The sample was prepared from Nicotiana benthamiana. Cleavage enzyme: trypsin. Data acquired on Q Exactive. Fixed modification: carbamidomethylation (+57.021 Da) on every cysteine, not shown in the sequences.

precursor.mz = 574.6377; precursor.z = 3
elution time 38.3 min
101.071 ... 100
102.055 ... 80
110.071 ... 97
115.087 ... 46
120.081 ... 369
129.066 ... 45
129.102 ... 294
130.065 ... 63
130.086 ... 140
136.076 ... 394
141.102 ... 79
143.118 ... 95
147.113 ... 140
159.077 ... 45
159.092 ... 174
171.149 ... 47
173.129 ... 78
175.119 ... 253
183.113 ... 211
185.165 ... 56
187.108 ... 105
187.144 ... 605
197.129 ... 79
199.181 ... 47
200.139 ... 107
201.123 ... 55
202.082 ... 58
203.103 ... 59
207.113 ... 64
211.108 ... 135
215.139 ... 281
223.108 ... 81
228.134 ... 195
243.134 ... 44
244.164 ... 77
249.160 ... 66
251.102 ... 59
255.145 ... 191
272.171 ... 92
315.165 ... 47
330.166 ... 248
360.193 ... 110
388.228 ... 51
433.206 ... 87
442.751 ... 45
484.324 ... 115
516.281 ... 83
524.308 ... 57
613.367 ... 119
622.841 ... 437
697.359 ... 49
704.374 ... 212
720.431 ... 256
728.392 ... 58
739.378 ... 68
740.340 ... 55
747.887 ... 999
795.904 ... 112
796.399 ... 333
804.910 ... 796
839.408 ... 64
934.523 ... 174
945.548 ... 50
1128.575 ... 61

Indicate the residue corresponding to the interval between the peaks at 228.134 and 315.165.
Subtraction gives 87.031, which matches the residue mass of serine (S) (87.032).

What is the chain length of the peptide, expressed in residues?
14 amino acid residues.

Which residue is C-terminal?
It is arginine (R).

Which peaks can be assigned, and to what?
175.12 [y1], 272.17 [y2], 484.32 [y4], 613.37 [y5], 728.39 [y6], 442.75 [y7^2+], 516.28 [y8^2+], 622.84 [y10^2+], 704.37 [y11^2+], 747.89 [y12^2+], 804.91 [y13^2+], 228.13 [b2], 315.17 [b3], 255.15 [y2-NH3], 1128.58 [y9-NH3], 739.38 [y12-NH3^2+], 795.90 [y13-H2O^2+], 796.40 [y13-NH3^2+], 211.11 [b2-NH3], 200.14 [a2], 202.08 [internal NS], 223.11 [internal SY-CO], 251.10 [internal SY], 102.06 [E immonium], 120.08 [F immonium], 136.08 [Y immonium]

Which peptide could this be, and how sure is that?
{"INSYVNFRDEVLPR": "99%"}